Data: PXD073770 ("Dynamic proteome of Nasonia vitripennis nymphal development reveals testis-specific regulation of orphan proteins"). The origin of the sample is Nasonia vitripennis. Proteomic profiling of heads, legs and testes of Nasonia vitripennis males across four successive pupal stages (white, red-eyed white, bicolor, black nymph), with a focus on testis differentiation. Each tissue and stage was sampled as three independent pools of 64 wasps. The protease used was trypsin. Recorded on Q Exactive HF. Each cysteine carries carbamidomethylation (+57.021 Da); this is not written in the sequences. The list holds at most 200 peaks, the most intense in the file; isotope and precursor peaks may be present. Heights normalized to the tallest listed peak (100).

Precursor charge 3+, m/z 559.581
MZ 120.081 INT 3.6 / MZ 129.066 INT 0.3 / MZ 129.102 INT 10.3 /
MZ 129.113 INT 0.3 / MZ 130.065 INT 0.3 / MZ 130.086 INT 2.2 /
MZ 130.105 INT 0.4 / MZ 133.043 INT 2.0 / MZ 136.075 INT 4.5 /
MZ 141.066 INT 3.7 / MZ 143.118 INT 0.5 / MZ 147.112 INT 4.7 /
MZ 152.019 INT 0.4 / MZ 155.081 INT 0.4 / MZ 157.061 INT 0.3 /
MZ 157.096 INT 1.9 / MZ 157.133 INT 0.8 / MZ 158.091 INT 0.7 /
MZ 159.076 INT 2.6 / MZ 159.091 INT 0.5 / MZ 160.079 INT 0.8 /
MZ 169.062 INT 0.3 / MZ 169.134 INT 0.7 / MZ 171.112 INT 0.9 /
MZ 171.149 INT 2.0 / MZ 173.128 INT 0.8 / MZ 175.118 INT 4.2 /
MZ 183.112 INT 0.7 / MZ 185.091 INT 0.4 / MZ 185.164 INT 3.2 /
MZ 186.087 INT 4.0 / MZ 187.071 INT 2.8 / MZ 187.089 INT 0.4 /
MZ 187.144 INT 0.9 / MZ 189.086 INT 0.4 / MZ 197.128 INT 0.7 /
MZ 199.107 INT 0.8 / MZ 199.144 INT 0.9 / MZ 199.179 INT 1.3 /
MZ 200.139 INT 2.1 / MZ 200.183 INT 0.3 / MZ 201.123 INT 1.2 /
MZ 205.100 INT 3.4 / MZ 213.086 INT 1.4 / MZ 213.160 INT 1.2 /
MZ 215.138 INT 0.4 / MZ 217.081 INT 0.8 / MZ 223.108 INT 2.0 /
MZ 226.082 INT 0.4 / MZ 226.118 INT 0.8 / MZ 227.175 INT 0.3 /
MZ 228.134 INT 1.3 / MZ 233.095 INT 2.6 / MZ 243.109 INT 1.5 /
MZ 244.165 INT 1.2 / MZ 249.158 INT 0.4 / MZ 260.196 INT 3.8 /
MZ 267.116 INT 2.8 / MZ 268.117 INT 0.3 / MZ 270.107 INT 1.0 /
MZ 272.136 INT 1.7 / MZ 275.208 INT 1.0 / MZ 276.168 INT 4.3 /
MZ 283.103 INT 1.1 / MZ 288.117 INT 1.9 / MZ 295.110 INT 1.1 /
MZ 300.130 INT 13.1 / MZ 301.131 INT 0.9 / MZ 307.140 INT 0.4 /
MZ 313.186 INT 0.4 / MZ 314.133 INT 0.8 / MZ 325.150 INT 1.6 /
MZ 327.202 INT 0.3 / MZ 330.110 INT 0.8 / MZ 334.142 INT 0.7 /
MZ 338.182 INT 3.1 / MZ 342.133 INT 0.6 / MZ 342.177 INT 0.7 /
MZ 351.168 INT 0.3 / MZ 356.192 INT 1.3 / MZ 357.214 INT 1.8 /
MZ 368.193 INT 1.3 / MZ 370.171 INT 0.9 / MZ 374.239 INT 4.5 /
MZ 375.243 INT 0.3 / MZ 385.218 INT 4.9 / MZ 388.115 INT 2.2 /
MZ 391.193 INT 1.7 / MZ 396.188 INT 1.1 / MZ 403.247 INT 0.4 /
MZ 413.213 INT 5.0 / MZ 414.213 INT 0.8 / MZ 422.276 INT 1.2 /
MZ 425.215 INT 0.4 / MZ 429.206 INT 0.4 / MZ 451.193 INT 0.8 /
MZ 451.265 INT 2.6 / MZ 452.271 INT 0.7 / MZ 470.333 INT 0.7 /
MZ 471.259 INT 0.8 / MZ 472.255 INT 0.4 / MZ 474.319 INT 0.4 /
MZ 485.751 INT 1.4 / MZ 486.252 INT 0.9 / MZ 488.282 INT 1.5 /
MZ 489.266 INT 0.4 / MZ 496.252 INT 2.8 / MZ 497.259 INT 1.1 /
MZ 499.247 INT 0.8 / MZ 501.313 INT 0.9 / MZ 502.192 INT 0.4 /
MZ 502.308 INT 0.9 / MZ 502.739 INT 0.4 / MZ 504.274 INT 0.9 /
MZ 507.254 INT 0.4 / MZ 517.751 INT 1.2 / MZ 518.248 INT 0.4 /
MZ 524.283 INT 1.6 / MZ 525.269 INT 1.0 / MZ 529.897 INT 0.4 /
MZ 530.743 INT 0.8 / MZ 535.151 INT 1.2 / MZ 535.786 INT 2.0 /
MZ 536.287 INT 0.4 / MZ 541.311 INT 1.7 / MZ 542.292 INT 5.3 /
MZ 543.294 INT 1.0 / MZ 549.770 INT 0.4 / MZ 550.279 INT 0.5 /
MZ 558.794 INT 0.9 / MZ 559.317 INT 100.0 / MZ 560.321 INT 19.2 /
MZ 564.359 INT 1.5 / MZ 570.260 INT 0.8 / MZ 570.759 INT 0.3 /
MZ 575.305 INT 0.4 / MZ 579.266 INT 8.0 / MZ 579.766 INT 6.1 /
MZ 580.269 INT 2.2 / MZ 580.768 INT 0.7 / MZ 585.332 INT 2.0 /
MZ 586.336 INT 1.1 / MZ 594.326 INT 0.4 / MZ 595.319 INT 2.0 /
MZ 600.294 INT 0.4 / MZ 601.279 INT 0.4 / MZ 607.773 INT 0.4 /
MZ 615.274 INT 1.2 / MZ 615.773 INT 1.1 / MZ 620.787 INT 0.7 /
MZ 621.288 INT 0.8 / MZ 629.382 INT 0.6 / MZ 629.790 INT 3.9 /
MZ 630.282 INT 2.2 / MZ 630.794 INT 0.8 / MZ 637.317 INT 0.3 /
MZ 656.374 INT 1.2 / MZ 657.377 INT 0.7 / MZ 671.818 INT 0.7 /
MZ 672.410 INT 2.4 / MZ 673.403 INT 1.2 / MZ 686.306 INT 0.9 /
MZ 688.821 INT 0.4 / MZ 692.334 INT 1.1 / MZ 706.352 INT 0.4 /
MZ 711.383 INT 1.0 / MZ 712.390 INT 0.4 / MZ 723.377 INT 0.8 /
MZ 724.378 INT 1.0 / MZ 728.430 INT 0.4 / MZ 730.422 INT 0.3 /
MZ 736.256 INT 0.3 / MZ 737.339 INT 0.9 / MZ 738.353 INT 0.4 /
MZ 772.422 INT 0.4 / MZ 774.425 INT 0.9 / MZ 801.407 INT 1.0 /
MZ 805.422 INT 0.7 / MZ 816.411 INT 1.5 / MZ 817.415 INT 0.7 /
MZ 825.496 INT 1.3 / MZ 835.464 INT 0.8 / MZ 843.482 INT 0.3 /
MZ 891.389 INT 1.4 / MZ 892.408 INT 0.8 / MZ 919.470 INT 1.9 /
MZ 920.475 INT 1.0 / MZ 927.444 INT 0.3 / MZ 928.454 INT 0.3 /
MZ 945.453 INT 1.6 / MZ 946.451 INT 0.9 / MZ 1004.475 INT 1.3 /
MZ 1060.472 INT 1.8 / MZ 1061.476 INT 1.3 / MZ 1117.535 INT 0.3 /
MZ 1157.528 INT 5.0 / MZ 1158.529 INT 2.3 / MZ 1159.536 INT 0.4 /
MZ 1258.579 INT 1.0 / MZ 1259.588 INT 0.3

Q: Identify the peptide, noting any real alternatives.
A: ADTMTPDECAYFKK 0.99

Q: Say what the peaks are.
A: 147.112 y1, 275.208 y2, 422.276 y3, 585.332 y4, 656.374 y5, 816.411 y6, 945.453 y7, 1060.472 y8, 530.743 y8^2, 1157.528 y9, 579.266 y9^2, 1258.579 y10, 629.790 y10^2, 187.071 b2, 288.117 b3, 129.102 y1-18, 130.086 y1-17, 927.444 y7-18, 570.260 y9-18^2, 620.787 y10-18^2, 621.288 y10-17^2, 686.306 y11-18^2, 169.062 b2-18, 270.107 b3-18, 502.192 b5-18, 159.076 a2, 314.133 TPD internal, 334.142 TMT internal, 736.256 PDECAY internal, 120.081 imm(F), 133.043 imm(C(cam)), 136.075 imm(Y), 160.079 a2+i, 570.759 y9-18^2+i, 579.766 y9^2+i, 580.269 y9^2+2i, 580.768 y9^2+3i, 586.336 y4+i, 657.377 y5+i, 817.415 y6+i, 928.454 y7-18+i, 946.451 y7+i, 1061.476 y8+i, 1158.529 y9+i, 1159.536 y9+2i, 1259.588 y10+i

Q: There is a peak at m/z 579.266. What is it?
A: Ion: y9^2. m/z: 579.266. Corresponds to the last 9 residues (PDECAYFKK), charge 2+.